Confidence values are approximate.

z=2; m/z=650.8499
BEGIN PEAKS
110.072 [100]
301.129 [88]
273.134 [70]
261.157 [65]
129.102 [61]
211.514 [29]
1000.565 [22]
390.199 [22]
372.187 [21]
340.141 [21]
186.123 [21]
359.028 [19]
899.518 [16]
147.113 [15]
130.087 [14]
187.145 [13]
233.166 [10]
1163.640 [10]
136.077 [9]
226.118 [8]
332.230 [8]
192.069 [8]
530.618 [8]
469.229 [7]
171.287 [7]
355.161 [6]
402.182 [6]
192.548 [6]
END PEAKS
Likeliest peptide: HYTPEELVGKK (firm)
Elemental formula: C59H93N15O18 | Matched intensity: 65% | Bonds covered: 5 of 10 | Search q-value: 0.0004 | From protein: Methionine--tRNA ligase (metG, P37465) | Order not shown by the fragments: P4-V8, G9-K10
Ion assignments:
  110.072 imm H
  301.129 b2
  273.134 a2
  129.102 y1-H2O
  1000.565 y9
  186.123 internal-GK
  899.518 y8
  147.113 y1
  130.087 y1-NH3
  1163.640 y10
  136.077 imm Y
  332.230 y3
  469.229 internal-PEEL
  402.182 b3

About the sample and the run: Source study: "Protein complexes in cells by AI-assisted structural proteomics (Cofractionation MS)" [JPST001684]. Organism: Bacillus subtilis subsp. subtilis str. 168. Conditions of this sample: strain: 168. Digestion of the proteins employed trypsin. Acquisition was done on Q Exactive.